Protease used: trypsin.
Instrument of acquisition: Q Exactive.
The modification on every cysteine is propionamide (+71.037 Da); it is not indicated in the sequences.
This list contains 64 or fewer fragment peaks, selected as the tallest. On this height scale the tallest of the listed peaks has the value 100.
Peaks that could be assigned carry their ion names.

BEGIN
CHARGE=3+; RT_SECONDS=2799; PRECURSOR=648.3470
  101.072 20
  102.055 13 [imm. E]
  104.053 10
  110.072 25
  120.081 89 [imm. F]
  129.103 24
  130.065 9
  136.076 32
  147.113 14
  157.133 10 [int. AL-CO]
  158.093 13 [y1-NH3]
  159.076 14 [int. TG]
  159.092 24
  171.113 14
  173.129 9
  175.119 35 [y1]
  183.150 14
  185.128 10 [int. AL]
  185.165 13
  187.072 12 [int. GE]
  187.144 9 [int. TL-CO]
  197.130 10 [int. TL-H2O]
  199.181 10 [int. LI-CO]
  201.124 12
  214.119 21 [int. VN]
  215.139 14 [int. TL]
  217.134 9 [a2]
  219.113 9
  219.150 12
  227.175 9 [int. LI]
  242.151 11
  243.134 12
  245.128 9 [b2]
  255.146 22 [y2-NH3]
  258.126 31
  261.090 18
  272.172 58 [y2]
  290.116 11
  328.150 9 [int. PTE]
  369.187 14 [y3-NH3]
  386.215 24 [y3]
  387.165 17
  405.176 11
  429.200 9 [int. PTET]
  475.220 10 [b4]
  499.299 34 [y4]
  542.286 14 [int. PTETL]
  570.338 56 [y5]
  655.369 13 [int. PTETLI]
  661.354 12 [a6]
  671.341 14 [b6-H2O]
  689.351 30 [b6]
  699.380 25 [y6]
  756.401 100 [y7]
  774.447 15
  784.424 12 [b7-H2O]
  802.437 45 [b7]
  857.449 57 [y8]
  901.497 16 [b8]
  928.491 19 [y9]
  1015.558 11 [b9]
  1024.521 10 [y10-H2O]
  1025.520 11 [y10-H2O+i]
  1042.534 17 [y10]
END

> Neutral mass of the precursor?
1942.019 Da, found by subtracting 1.00728 from the m/z and multiplying the difference by 3.

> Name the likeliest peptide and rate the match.
- FPTETLIVNATGEALNPR [firm]

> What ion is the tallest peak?
The identity of the m/z 756.401 peak is y7: the last 7 residues (GEALNPR), charge 1+.

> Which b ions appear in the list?
b2, b4, b6, b7, b8 and b9.

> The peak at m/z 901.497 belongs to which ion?
The peak at m/z 901.497 is assigned to b8, which represents the first 8 residues (FPTETLIV), charge 1+.